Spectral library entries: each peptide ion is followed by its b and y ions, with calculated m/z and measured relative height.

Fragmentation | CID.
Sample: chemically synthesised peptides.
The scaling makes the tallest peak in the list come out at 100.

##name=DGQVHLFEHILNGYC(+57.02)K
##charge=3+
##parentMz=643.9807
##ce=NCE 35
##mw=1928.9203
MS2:
264.118 | 1 y4(2+)
269.124 | 1 b5(2+)
301.114 | 15 b3
307.143 | 10 y2
321.139 | 1 y5(2+)
399.201 | 3 b7(2+)
400.183 | 7 b4
434.223 | 3 y7(2+)
470.207 | 7 y3
502.753 | 24 y8(2+)
527.228 | 32 y4
532.251 | 100 b9(2+)
537.242 | 55 b5
567.274 | 7 y9(2+)
588.793 | 48 b10(2+)
640.808 | 1 y10(2+)
641.271 | 1 y5
645.336 | 1 b11(2+)
650.326 | 8 b6
697.350 | 30 y11(2+)
702.357 | 11 b12(2+)
730.868 | 12 b13(2+)
754.355 | 85 y6
765.880 | 93 y12(2+)
797.394 | 6 b7
812.399 | 11 b14(2+)
815.414 | 66 y13(2+)
867.439 | 31 y7
879.443 | 7 y14(2+)
892.415 | 14 b15(2+)
926.437 | 20 b8
1004.498 | 6 y8
1063.496 | 12 b9
1133.541 | 1 y9
1176.580 | 2 b10
1280.609 | 4 y10
1289.664 | 1 b11
1393.693 | 2 y11
1403.707 | 1 b12
1460.728 | 1 b13
1623.791 | 1 b14
END

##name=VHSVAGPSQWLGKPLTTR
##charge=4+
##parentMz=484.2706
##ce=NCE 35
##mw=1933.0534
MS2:
175.119 | 1 y1
189.111 | 1 y3(2+)
212.121 | 1 b4(2+)
237.135 | 17 b2
239.154 | 2 y6(3+)
247.640 | 2 b5(2+)
258.161 | 2 y7(3+)
276.150 | 5 b6(2+)
276.167 | 5 y2
294.179 | 28 y5(2+)
324.677 | 10 b7(2+)
357.882 | 26 y9(3+)
358.227 | 26 y6(2+)
368.193 | 23 b8(2+)
377.214 | 11 y3
386.737 | 87 y7(2+)
400.568 | 13 y10(3+)
423.235 | 63 b4
429.579 | 1 y11(3+)
432.222 | 33 b9(2+)
443.279 | 69 y8(2+)
449.910 | 12 b13(3+)
461.930 | 89 y12(3+)
490.298 | 3 y4
494.272 | 20 b5
504.616 | 6 y14(3+)
525.262 | 33 b10(2+)
536.319 | 100 y9(2+)
551.294 | 40 b6
553.639 | 3 b16(3+)
566.649 | 3 y16(3+)
581.804 | 42 b11(2+)
587.321 | 27 b17(3+)
587.351 | 27 y5
600.348 | 40 y10(2+)
610.315 | 6 b12(2+)
643.864 | 30 y11(2+)
648.346 | 2 b7
674.362 | 18 b13(2+)
692.391 | 19 y12(2+)
715.446 | 1 y6
720.902 | 8 y13(2+)
722.888 | 1 b14(2+)
735.378 | 5 b8
756.420 | 1 y14(2+)
772.468 | 1 y7
779.430 | 1 b15(2+)
805.954 | 1 y15(2+)
863.437 | 9 b9
885.552 | 1 y8
1049.516 | 1 b10
1219.622 | 1 b12
END

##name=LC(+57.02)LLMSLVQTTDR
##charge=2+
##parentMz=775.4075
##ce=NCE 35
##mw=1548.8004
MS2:
274.122 | 13 b2
290.146 | 7 y2
360.188 | 1 y6(2+)
387.206 | 33 b3
391.194 | 12 y3
460.246 | 1 y8(2+)
492.241 | 42 y4
500.290 | 16 b4
525.766 | 1 y9(2+)
582.308 | 1 y10(2+)
620.300 | 68 y5
631.331 | 26 b5
638.850 | 3 y11(2+)
718.865 | 15 y12(2+)
719.368 | 86 y6
831.447 | 25 b7
832.452 | 41 y7
919.484 | 100 y8
930.515 | 28 b8
1050.525 | 75 y9
1058.574 | 20 b9
1159.621 | 9 b10
1163.609 | 33 y10
1260.669 | 5 b11
1276.693 | 27 y11
1375.696 | 3 b12
1436.724 | 1 y12
END

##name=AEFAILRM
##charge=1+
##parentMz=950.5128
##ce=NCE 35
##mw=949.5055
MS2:
306.159 | 1 y2
348.155 | 8 b3
419.193 | 15 b4
419.243 | 15 y3
532.277 | 14 b5
532.328 | 14 y4
603.365 | 3 y5
645.361 | 5 b6
750.433 | 100 y6
801.462 | 27 b7
879.476 | 1 y7
END

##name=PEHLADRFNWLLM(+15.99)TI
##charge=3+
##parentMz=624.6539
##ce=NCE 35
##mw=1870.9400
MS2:
227.103 | 7 b2
233.150 | 9 y2
239.126 | 1 b4(2+)
332.158 | 1 b6(2+)
364.162 | 5 b3
380.185 | 6 y3
410.209 | 12 b7(2+)
477.246 | 7 b4
483.743 | 10 b8(2+)
493.269 | 61 y4
548.283 | 8 b5
605.326 | 14 y9(2+)
606.353 | 100 y5
633.804 | 11 b10(2+)
663.310 | 19 b6
690.346 | 33 b11(2+)
698.358 | 51 y11(2+)
746.888 | 39 b12(2+)
754.900 | 1 y12(2+)
792.432 | 2 y6
819.411 | 5 b7
820.406 | 60 b13(2+)
823.430 | 4 y13(2+)
870.930 | 44 b14(2+)
906.475 | 2 y7
966.479 | 1 b8
1080.522 | 1 b9
1266.601 | 1 b10
END

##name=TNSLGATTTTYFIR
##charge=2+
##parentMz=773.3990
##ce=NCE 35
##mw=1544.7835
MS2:
216.098 | 1 b2
288.203 | 6 y2
303.130 | 7 b3
416.214 | 6 b4
435.271 | 26 y3
451.243 | 1 y7(2+)
473.235 | 4 b5
537.285 | 1 y9(2+)
544.273 | 9 b6
565.796 | 1 y10(2+)
598.335 | 25 y4
622.338 | 4 y11(2+)
645.320 | 6 b7
665.854 | 18 y12(2+)
699.382 | 26 y5
722.875 | 1 y13(2+)
746.368 | 8 b8
800.430 | 43 y6
847.416 | 3 b9
901.478 | 63 y7
948.463 | 3 b10
1002.525 | 96 y8
1073.563 | 28 y9
1111.527 | 6 b11
1130.584 | 100 y10
1243.668 | 17 y11
1258.595 | 3 b12
1330.700 | 14 y12
1371.679 | 5 b13
1444.743 | 1 y13
END

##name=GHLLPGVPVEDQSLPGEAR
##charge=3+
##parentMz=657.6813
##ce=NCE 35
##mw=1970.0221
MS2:
195.088 | 1 b2
211.132 | 1 b4(2+)
216.614 | 1 y4(2+)
246.156 | 4 y2
265.140 | 8 y5(2+)
288.169 | 1 b6(2+)
308.172 | 4 b3
321.682 | 2 y6(2+)
365.198 | 1 y7(2+)
375.199 | 2 y3
386.229 | 4 b8(2+)
421.256 | 10 b4
429.227 | 3 y8(2+)
432.220 | 3 y4
435.763 | 3 b9(2+)
486.741 | 5 y9(2+)
500.285 | 3 b10(2+)
518.309 | 3 b5
529.273 | 96 y5
551.262 | 3 y10(2+)
557.798 | 3 b11(2+)
575.330 | 4 b6
621.828 | 9 b12(2+)
642.357 | 18 y6
649.323 | 33 y12(2+)
674.398 | 27 b7
698.857 | 2 y13(2+)
721.886 | 100 b14(2+)
729.389 | 18 y7
770.412 | 5 b15(2+)
771.451 | 3 b8
775.894 | 12 y15(2+)
798.923 | 7 b16(2+)
832.436 | 1 y16(2+)
857.448 | 8 y8
863.444 | 22 b17(2+)
870.520 | 3 b9
898.963 | 5 b18(2+)
957.508 | 1 y18(2+)
972.474 | 3 y9
999.562 | 2 b10
1101.517 | 2 y10
1114.589 | 1 b11
1200.585 | 1 y11
1242.648 | 1 b12
1297.638 | 1 y12
1329.680 | 1 b13
1442.764 | 3 b14
END

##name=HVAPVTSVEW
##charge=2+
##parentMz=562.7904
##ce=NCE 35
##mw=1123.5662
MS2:
205.097 | 33 y1
237.135 | 1 b2
308.172 | 3 b3
334.140 | 26 y2
346.690 | 1 b7(2+)
396.224 | 20 b8(2+)
405.224 | 1 b4
433.208 | 4 y3
460.745 | 44 b9(2+)
504.293 | 9 b5
520.240 | 7 y4
605.341 | 8 b6
621.288 | 7 y5
692.373 | 6 b7
720.356 | 1 y6
791.441 | 68 b8
817.409 | 4 y7
888.446 | 1 y8
920.484 | 100 b9
END

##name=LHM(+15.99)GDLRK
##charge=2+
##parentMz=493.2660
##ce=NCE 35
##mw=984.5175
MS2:
147.113 | 8 y1
228.107 | 5 b4(2+)
251.150 | 81 b2
266.166 | 1 y4(2+)
303.214 | 6 y2
342.163 | 15 b6(2+)
368.195 | 12 y6(2+)
398.186 | 32 b3
416.298 | 94 y3
420.213 | 20 b7(2+)
436.724 | 89 y7(2+)
455.207 | 14 b4
531.325 | 8 y4
570.234 | 72 b5
588.346 | 30 y5
683.318 | 5 b6
735.382 | 100 y6
839.419 | 14 b7
872.441 | 4 y7
END

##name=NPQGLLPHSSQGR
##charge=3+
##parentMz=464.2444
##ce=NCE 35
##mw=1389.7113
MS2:
175.119 | 1 y1
212.103 | 4 b2
224.119 | 1 y4(2+)
232.140 | 1 y2
267.635 | 1 y5(2+)
336.165 | 7 y6(2+)
340.162 | 8 b3
360.199 | 1 y3
384.691 | 42 y7(2+)
397.183 | 2 b4
429.235 | 10 b8(2+)
441.233 | 39 y8(2+)
447.231 | 26 y4
472.751 | 1 b9(2+)
497.775 | 5 y9(2+)
510.267 | 5 b5
516.267 | 1 b10(2+)
526.286 | 100 y10(2+)
534.263 | 9 y5
580.296 | 1 b11(2+)
590.315 | 13 y11(2+)
608.807 | 1 b12(2+)
623.351 | 5 b6
638.841 | 5 y12(2+)
671.322 | 1 y6
720.404 | 1 b7
768.375 | 3 y7
857.463 | 1 b8
881.459 | 1 y8
1051.564 | 1 y10
END

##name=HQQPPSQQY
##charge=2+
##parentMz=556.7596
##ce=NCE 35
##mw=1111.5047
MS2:
182.081 | 4 y1
246.122 | 1 b4(2+)
266.125 | 6 b2
294.648 | 2 b5(2+)
310.140 | 21 y2
338.164 | 1 b6(2+)
394.183 | 67 b3
402.193 | 6 b7(2+)
438.198 | 6 y3
466.223 | 100 b8(2+)
491.236 | 7 b4
525.230 | 5 y4
588.289 | 2 b5
622.283 | 6 y5
675.321 | 16 b6
719.336 | 73 y6
803.379 | 49 b7
847.394 | 2 y7
931.438 | 11 b8
975.453 | 1 y8
END